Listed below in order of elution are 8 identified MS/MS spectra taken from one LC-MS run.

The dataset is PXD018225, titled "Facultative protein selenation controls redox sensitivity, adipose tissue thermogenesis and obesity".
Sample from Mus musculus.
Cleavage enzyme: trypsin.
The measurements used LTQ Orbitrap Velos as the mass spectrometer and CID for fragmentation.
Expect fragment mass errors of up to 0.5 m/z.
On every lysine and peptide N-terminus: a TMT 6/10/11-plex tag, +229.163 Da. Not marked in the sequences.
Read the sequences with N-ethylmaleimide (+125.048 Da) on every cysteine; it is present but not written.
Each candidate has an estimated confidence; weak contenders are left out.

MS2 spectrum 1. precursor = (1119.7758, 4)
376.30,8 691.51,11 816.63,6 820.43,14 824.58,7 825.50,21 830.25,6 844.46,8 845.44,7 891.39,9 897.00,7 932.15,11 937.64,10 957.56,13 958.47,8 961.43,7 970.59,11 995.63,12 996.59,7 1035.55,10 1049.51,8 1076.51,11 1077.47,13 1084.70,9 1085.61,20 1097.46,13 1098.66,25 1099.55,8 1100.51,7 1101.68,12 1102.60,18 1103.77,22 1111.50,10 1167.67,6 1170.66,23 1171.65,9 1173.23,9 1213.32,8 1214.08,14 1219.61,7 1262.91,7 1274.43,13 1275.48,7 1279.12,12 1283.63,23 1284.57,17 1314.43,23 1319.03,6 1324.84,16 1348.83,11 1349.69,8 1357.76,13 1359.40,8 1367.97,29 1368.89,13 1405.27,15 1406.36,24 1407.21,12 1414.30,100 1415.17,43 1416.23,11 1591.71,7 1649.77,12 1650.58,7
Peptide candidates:
* LEDQM[Oxidation]QEDREEGSFTEGLSEASLPSGLMEGSAEDAEK	fairly confident, 90%
Annotation:
376.30,8 [y1] 691.51,11 [y4] 816.63,6 [?] 820.43,14 [y5] 824.58,7 [?] 825.50,21 [?] 830.25,6 [?] 844.46,8 [b5-H2O or b12-H2O(2+)] 845.44,7 [?] 891.39,9 [y6] 897.00,7 [b13(2+)] 932.15,11 [?] 937.64,10 [?] 957.56,13 [?] 958.47,8 [?] 961.43,7 [?] 970.59,11 [b14(2+)] 995.63,12 [?] 996.59,7 [?] 1035.55,10 [y8] 1049.51,8 [?] 1076.51,11 [?] 1077.47,13 [?] 1084.70,9 [?] 1085.61,20 [b16(2+)] 1097.46,13 [?] 1098.66,25 [?] 1099.55,8 [?] 1100.51,7 [?] 1101.68,12 [?] 1102.60,18 [?] 1103.77,22 [?] 1111.50,10 [?] 1167.67,6 [?] 1170.66,23 [b18(2+)] 1171.65,9 [?] 1173.23,9 [?] 1213.32,8 [?] 1214.08,14 [b19(2+)] 1219.61,7 [?] 1262.91,7 [?] 1274.43,13 [?] 1275.48,7 [?] 1279.12,12 [?] 1283.63,23 [?] 1284.57,17 [?] 1314.43,23 [b21(2+)] 1319.03,6 [?] 1324.84,16 [?] 1348.83,11 [b22-H2O(2+)] 1349.69,8 [?] 1357.76,13 [b22(2+)] 1359.40,8 [?] 1367.97,29 [?] 1368.89,13 [?] 1405.27,15 [b23-H2O(2+)] 1406.36,24 [?] 1407.21,12 [?] 1414.30,100 [b23(2+)] 1415.17,43 [?] 1416.23,11 [?] 1591.71,7 [b27(2+)] 1649.77,12 [y14] 1650.58,7 [y14 13C]

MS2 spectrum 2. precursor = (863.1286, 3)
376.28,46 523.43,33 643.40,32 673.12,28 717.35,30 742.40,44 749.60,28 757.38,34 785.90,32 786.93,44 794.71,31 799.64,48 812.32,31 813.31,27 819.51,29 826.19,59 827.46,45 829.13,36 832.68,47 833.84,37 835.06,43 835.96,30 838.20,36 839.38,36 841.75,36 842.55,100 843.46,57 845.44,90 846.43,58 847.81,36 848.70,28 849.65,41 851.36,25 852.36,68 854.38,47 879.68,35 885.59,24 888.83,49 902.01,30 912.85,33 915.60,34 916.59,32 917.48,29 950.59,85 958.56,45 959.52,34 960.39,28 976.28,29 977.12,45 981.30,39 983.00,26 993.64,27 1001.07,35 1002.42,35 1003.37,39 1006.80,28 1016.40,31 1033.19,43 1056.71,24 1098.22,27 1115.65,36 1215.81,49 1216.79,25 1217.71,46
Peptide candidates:
* QQMLDIQAEIDAHNDIFK	fairly confident, 90%
Annotation:
376.28,46 [y1] 523.43,33 [y2] 643.40,32 [?] 673.12,28 [?] 717.35,30 [?] 742.40,44 [?] 749.60,28 [?] 757.38,34 [?] 785.90,32 [?] 786.93,44 [?] 794.71,31 [?] 799.64,48 [?] 812.32,31 [?] 813.31,27 [?] 819.51,29 [?] 826.19,59 [?] 827.46,45 [?] 829.13,36 [?] 832.68,47 [?] 833.84,37 [?] 835.06,43 [?] 835.96,30 [?] 838.20,36 [?] 839.38,36 [?] 841.75,36 [?] 842.55,100 [?] 843.46,57 [?] 845.44,90 [b5] 846.43,58 [b5 13C] 847.81,36 [?] 848.70,28 [?] 849.65,41 [?] 851.36,25 [?] 852.36,68 [?] 854.38,47 [?] 879.68,35 [?] 885.59,24 [?] 888.83,49 [?] 902.01,30 [?] 912.85,33 [?] 915.60,34 [?] 916.59,32 [?] 917.48,29 [?] 950.59,85 [?] 958.56,45 [b6] 959.52,34 [b6 13C] 960.39,28 [?] 976.28,29 [b15(2+)] 977.12,45 [?] 981.30,39 [?] 983.00,26 [?] 993.64,27 [?] 1001.07,35 [?] 1002.42,35 [y6] 1003.37,39 [?] 1006.80,28 [?] 1016.40,31 [?] 1033.19,43 [b16(2+)] 1056.71,24 [y7-NH3] 1098.22,27 [?] 1115.65,36 [y17(2+)] 1215.81,49 [?] 1216.79,25 [?] 1217.71,46 [?]

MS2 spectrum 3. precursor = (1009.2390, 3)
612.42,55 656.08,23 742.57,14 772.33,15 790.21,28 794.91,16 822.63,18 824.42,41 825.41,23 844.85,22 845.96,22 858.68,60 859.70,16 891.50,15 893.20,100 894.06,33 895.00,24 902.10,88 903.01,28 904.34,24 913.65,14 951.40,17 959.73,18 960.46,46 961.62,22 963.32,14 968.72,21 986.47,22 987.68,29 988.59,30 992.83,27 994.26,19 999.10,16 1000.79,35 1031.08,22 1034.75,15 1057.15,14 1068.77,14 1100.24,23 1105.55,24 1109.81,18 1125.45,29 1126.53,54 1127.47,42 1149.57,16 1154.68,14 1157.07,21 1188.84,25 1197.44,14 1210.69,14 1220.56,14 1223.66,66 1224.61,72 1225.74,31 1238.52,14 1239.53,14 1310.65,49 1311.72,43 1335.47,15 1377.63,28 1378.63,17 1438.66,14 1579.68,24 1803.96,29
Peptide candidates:
* HLQVITLDNNPLQSPPAQICIK	fairly confident, 90%
Annotation:
612.42,55 [y8(2+)] 656.08,23 [y9(2+)] 742.57,14 [?] 772.33,15 [?] 790.21,28 [?] 794.91,16 [b12(2+)] 822.63,18 [?] 824.42,41 [?] 825.41,23 [?] 844.85,22 [?] 845.96,22 [?] 858.68,60 [b13(2+)] 859.70,16 [?] 891.50,15 [?] 893.20,100 [b14-H2O(2+)] 894.06,33 [?] 895.00,24 [?] 902.10,88 [b14(2+)] 903.01,28 [?] 904.34,24 [?] 913.65,14 [?] 951.40,17 [?] 959.73,18 [?] 960.46,46 [?] 961.62,22 [?] 963.32,14 [?] 968.72,21 [?] 986.47,22 [?] 987.68,29 [?] 988.59,30 [?] 992.83,27 [?] 994.26,19 [?] 999.10,16 [b16(2+)] 1000.79,35 [?] 1031.08,22 [?] 1034.75,15 [b17(2+) or b7] 1057.15,14 [?] 1068.77,14 [?] 1100.24,23 [?] 1105.55,24 [?] 1109.81,18 [?] 1125.45,29 [?] 1126.53,54 [y7] 1127.47,42 [y7 13C] 1149.57,16 [b8] 1154.68,14 [?] 1157.07,21 [?] 1188.84,25 [?] 1197.44,14 [?] 1210.69,14 [?] 1220.56,14 [?] 1223.66,66 [y8] 1224.61,72 [?] 1225.74,31 [?] 1238.52,14 [?] 1239.53,14 [?] 1310.65,49 [y9] 1311.72,43 [y9 13C] 1335.47,15 [?] 1377.63,28 [b10] 1378.63,17 [b10 13C] 1438.66,14 [y10] 1579.68,24 [?] 1803.96,29 [?]

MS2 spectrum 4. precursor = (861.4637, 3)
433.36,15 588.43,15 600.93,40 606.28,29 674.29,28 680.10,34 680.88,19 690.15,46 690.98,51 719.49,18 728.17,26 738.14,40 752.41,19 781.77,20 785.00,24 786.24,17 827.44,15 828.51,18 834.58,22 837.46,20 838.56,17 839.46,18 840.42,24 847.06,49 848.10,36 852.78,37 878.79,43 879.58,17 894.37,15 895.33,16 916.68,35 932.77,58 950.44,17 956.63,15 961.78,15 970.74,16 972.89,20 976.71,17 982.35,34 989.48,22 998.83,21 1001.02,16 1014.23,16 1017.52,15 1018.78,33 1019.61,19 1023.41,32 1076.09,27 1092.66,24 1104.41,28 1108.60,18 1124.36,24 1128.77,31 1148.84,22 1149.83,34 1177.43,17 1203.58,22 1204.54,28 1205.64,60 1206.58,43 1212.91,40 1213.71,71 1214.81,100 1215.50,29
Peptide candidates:
* GITCFLVDRDTEGFQIGK	fairly confident, 95%
Annotation:
433.36,15 [y2] 588.43,15 [?] 600.93,40 [?] 606.28,29 [?] 674.29,28 [y4] 680.10,34 [?] 680.88,19 [?] 690.15,46 [y10(2+)] 690.98,51 [?] 719.49,18 [?] 728.17,26 [?] 738.14,40 [b10(2+)] 752.41,19 [?] 781.77,20 [?] 785.00,24 [?] 786.24,17 [?] 827.44,15 [?] 828.51,18 [?] 834.58,22 [?] 837.46,20 [?] 838.56,17 [?] 839.46,18 [?] 840.42,24 [?] 847.06,49 [?] 848.10,36 [?] 852.78,37 [b12(2+)] 878.79,43 [y6] 879.58,17 [?] 894.37,15 [?] 895.33,16 [?] 916.68,35 [?] 932.77,58 [?] 950.44,17 [?] 956.63,15 [?] 961.78,15 [?] 970.74,16 [?] 972.89,20 [?] 976.71,17 [?] 982.35,34 [?] 989.48,22 [b6] 998.83,21 [?] 1001.02,16 [?] 1014.23,16 [?] 1017.52,15 [?] 1018.78,33 [b15(2+)] 1019.61,19 [?] 1023.41,32 [?] 1076.09,27 [?] 1092.66,24 [?] 1104.41,28 [b17(2+)] 1108.60,18 [y8] 1124.36,24 [?] 1128.77,31 [?] 1148.84,22 [y17(2+)] 1149.83,34 [?] 1177.43,17 [?] 1203.58,22 [b8] 1204.54,28 [?] 1205.64,60 [?] 1206.58,43 [?] 1212.91,40 [?] 1213.71,71 [?] 1214.81,100 [?] 1215.50,29 [?]

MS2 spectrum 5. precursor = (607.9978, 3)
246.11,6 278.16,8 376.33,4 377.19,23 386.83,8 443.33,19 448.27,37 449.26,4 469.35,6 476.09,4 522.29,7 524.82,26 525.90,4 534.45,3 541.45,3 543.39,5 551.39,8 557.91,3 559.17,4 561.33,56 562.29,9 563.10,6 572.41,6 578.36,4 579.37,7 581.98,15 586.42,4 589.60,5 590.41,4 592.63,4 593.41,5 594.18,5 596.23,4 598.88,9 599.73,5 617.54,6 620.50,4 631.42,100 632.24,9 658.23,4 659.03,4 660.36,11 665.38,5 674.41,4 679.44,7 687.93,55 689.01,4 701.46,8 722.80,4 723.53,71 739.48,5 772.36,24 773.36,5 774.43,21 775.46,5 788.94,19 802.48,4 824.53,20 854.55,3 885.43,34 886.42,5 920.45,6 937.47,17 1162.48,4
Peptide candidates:
* GGLDEALYNVIAMAR	confident, 99%
Annotation:
246.11,6 [y2] 278.16,8 [?] 376.33,4 [?] 377.19,23 [y3] 386.83,8 [b6(2+)] 443.33,19 [b7(2+)] 448.27,37 [y4] 449.26,4 [y4 13C] 469.35,6 [y8(2+)] 476.09,4 [?] 522.29,7 [?] 524.82,26 [b8(2+)] 525.90,4 [?] 534.45,3 [?] 541.45,3 [?] 543.39,5 [?] 551.39,8 [?] 557.91,3 [?] 559.17,4 [?] 561.33,56 [y5] 562.29,9 [y5 13C] 563.10,6 [?] 572.41,6 [b4] 578.36,4 [?] 579.37,7 [?] 581.98,15 [b9(2+)] 586.42,4 [?] 589.60,5 [?] 590.41,4 [?] 592.63,4 [?] 593.41,5 [?] 594.18,5 [?] 596.23,4 [?] 598.88,9 [?] 599.73,5 [?] 617.54,6 [?] 620.50,4 [?] 631.42,100 [b10(2+)] 632.24,9 [?] 658.23,4 [?] 659.03,4 [?] 660.36,11 [y6] 665.38,5 [?] 674.41,4 [?] 679.44,7 [?] 687.93,55 [b11(2+)] 689.01,4 [?] 701.46,8 [b5] 722.80,4 [?] 723.53,71 [b12(2+)] 739.48,5 [?] 772.36,24 [b6] 773.36,5 [b6 13C] 774.43,21 [y7] 775.46,5 [y7 13C] 788.94,19 [b13(2+)] 802.48,4 [?] 824.53,20 [b14(2+)] 854.55,3 [?] 885.43,34 [b7] 886.42,5 [b7 13C] 920.45,6 [y8-NH3] 937.47,17 [y8] 1162.48,4 [?]

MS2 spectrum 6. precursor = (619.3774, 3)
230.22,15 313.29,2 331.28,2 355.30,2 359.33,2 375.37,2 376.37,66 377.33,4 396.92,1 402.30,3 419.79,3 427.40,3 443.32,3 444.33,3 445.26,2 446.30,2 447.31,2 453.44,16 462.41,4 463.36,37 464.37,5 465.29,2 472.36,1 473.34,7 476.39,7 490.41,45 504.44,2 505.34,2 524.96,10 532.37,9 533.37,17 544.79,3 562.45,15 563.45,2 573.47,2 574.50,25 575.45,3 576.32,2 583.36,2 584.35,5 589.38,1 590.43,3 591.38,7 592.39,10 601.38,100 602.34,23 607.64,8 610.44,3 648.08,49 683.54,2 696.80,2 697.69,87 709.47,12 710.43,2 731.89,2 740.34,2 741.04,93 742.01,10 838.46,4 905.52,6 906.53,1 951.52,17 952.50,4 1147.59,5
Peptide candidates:
* APLVCLPVFVSK	confident, 99%
Annotation:
230.22,15 [?] 313.29,2 [?] 331.28,2 [?] 355.30,2 [?] 359.33,2 [?] 375.37,2 [?] 376.37,66 [y1] 377.33,4 [y1 13C] 396.92,1 [?] 402.30,3 [?] 419.79,3 [?] 427.40,3 [?] 443.32,3 [?] 444.33,3 [y6-H2O(2+)] 445.26,2 [?] 446.30,2 [y2-NH3] 447.31,2 [?] 453.44,16 [y6(2+)] 462.41,4 [?] 463.36,37 [y2] 464.37,5 [y2 13C] 465.29,2 [?] 472.36,1 [?] 473.34,7 [?] 476.39,7 [b6(2+)] 490.41,45 [?] 504.44,2 [?] 505.34,2 [?] 524.96,10 [b7(2+)] 532.37,9 [?] 533.37,17 [?] 544.79,3 [?] 562.45,15 [y3] 563.45,2 [y3 13C] 573.47,2 [?] 574.50,25 [b8(2+)] 575.45,3 [?] 576.32,2 [?] 583.36,2 [?] 584.35,5 [?] 589.38,1 [?] 590.43,3 [?] 591.38,7 [?] 592.39,10 [b4-H2O] 601.38,100 [?] 602.34,23 [?] 607.64,8 [?] 610.44,3 [b4] 648.08,49 [b9(2+)] 683.54,2 [?] 696.80,2 [?] 697.69,87 [b10(2+)] 709.47,12 [y4] 710.43,2 [y4 13C] 731.89,2 [?] 740.34,2 [?] 741.04,93 [b11(2+)] 742.01,10 [?] 838.46,4 [b5] 905.52,6 [y6] 906.53,1 [y6 13C] 951.52,17 [b6] 952.50,4 [b6 13C] 1147.59,5 [b8]

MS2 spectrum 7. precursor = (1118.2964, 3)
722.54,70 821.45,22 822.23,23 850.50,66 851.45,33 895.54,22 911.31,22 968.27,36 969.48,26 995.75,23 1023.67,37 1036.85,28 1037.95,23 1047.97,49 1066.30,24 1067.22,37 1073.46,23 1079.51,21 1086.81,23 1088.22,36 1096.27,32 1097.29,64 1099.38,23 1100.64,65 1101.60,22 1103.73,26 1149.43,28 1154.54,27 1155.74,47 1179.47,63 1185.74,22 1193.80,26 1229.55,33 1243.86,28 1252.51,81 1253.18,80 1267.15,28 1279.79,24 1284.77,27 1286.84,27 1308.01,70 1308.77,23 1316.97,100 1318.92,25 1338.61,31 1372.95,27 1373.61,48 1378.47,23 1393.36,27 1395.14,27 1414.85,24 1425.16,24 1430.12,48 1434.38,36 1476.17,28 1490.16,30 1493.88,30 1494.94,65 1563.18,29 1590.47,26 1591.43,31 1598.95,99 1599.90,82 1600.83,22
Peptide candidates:
* HELLQPFNVLYEKEGEFVAQFK	fairly confident, 90%
Annotation:
722.54,70 [y4 or b4] 821.45,22 [y5] 822.23,23 [?] 850.50,66 [b5] 851.45,33 [b5 13C] 895.54,22 [?] 911.31,22 [?] 968.27,36 [?] 969.48,26 [?] 995.75,23 [?] 1023.67,37 [y13(2+)] 1036.85,28 [?] 1037.95,23 [?] 1047.97,49 [?] 1066.30,24 [?] 1067.22,37 [?] 1073.46,23 [y14(2+)] 1079.51,21 [?] 1086.81,23 [?] 1088.22,36 [?] 1096.27,32 [?] 1097.29,64 [?] 1099.38,23 [?] 1100.64,65 [?] 1101.60,22 [?] 1103.73,26 [?] 1149.43,28 [?] 1154.54,27 [y8] 1155.74,47 [?] 1179.47,63 [?] 1185.74,22 [?] 1193.80,26 [?] 1229.55,33 [?] 1243.86,28 [?] 1252.51,81 [y17(2+)] 1253.18,80 [?] 1267.15,28 [b17(2+)] 1279.79,24 [a9] 1284.77,27 [?] 1286.84,27 [?] 1308.01,70 [?] 1308.77,23 [?] 1316.97,100 [?] 1318.92,25 [?] 1338.61,31 [?] 1372.95,27 [y19(2+)] 1373.61,48 [?] 1378.47,23 [?] 1393.36,27 [?] 1395.14,27 [?] 1414.85,24 [?] 1425.16,24 [?] 1430.12,48 [?] 1434.38,36 [?] 1476.17,28 [?] 1490.16,30 [?] 1493.88,30 [y21(2+)] 1494.94,65 [?] 1563.18,29 [?] 1590.47,26 [?] 1591.43,31 [?] 1598.95,99 [?] 1599.90,82 [?] 1600.83,22 [?]

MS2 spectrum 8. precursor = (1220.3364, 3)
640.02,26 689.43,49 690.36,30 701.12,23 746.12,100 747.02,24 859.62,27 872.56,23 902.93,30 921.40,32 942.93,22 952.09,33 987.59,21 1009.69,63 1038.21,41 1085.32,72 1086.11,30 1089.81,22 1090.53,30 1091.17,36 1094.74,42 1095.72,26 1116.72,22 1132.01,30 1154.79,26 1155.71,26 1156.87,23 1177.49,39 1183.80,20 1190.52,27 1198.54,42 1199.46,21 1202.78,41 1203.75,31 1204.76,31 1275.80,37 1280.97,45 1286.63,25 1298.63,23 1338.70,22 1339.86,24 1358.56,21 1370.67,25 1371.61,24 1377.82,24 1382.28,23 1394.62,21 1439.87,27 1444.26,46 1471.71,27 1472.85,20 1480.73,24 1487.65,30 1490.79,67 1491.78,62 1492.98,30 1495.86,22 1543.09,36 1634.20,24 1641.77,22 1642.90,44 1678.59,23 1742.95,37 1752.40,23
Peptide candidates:
* YNKPSETVIPESVDGLQENLDVVVSLAER	fairly confident, 90%
Annotation:
640.02,26 [b7(2+)] 689.43,49 [b8(2+)] 690.36,30 [?] 701.12,23 [?] 746.12,100 [b9(2+)] 747.02,24 [?] 859.62,27 [?] 872.56,23 [y8] 902.93,30 [?] 921.40,32 [?] 942.93,22 [?] 952.09,33 [b13(2+)] 987.59,21 [y9] 1009.69,63 [b14(2+)] 1038.21,41 [b15(2+)] 1085.32,72 [y20(2+)] 1086.11,30 [?] 1089.81,22 [y28(3+)] 1090.53,30 [?] 1091.17,36 [?] 1094.74,42 [b16(2+)] 1095.72,26 [?] 1116.72,22 [?] 1132.01,30 [?] 1154.79,26 [?] 1155.71,26 [?] 1156.87,23 [?] 1177.49,39 [b6] 1183.80,20 [?] 1190.52,27 [?] 1198.54,42 [?] 1199.46,21 [?] 1202.78,41 [?] 1203.75,31 [?] 1204.76,31 [?] 1275.80,37 [?] 1280.97,45 [?] 1286.63,25 [?] 1298.63,23 [?] 1338.70,22 [?] 1339.86,24 [?] 1358.56,21 [?] 1370.67,25 [?] 1371.61,24 [?] 1377.82,24 [b8] 1382.28,23 [?] 1394.62,21 [b21(2+)] 1439.87,27 [?] 1444.26,46 [?] 1471.71,27 [y13] 1472.85,20 [?] 1480.73,24 [?] 1487.65,30 [?] 1490.79,67 [b9] 1491.78,62 [b9 13C] 1492.98,30 [?] 1495.86,22 [?] 1543.09,36 [b24(2+)] 1634.20,24 [y28(2+) or b26-H2O(2+)] 1641.77,22 [y15] 1642.90,44 [b26(2+)] 1678.59,23 [b27(2+)] 1742.95,37 [b28(2+)] 1752.40,23 [?]